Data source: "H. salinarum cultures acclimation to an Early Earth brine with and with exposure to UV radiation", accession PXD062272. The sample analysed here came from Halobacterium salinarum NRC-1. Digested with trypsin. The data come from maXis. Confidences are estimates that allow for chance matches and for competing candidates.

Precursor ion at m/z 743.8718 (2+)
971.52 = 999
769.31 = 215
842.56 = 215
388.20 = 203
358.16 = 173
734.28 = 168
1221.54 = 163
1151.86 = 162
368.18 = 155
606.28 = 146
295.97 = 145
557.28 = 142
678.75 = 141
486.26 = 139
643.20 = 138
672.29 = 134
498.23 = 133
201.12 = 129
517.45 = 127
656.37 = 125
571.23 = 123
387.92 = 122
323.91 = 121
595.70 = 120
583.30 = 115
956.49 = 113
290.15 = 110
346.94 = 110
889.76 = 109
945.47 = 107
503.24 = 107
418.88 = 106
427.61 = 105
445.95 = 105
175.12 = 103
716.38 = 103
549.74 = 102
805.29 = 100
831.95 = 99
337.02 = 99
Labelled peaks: y1 (175.12), y2 (290.15), y9 (971.52), y9^2 (486.26)
Candidates:
- GDITEPSAIEAIDR 0.60
Measured neutral mass: 1485.729 Da